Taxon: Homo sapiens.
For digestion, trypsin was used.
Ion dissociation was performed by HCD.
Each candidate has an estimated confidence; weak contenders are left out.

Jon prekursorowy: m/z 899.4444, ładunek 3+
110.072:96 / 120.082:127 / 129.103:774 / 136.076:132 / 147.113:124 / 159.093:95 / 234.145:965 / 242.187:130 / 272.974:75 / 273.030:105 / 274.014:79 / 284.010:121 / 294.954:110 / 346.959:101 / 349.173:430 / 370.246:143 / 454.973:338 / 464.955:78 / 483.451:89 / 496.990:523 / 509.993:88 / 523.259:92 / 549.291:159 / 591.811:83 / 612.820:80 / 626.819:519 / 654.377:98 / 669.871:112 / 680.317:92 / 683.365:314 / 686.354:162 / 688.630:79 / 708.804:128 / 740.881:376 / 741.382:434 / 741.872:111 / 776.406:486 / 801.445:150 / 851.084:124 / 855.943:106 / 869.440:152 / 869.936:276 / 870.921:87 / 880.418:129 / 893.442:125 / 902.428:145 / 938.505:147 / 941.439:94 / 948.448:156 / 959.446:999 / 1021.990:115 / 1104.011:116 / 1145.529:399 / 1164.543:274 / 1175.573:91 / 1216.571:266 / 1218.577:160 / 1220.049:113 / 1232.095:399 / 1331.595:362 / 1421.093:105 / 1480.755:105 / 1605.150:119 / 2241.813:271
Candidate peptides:
- LKQFHFHWGAIDAWGSEHTVDSK	99%
Modified residues: none | Calculated mass: 2695.2932 Da | Precursor error: +6.7 ppm | Explained intensity: 68% | Bonds covered: 16 of 22 | Taxon: Homo sapiens
Assigned peaks:
959.446  y9
234.145  y2
129.103  y1-H2O
626.819  b10²⁺
776.406  b13²⁺
741.382  b12²⁺ iso1
349.173  y3
1232.095  b21²⁺
1145.529  y10
740.881  b12²⁺
1331.595  y12
683.365  b11²⁺
869.936  b14²⁺ iso1
1216.571  y11
686.354  y6
549.291  y5
948.448  y17²⁺
869.440  b14²⁺
801.445  b6
938.505  b7
902.428  y8
370.246  b3
242.187  b2
120.082  Imm-F
893.442  precursor-H2O³⁺
147.113  y1
1021.990  y18²⁺
1480.755  b12
654.377  b5
110.072  Imm-H
159.093  Imm-W
941.439  y9-H2O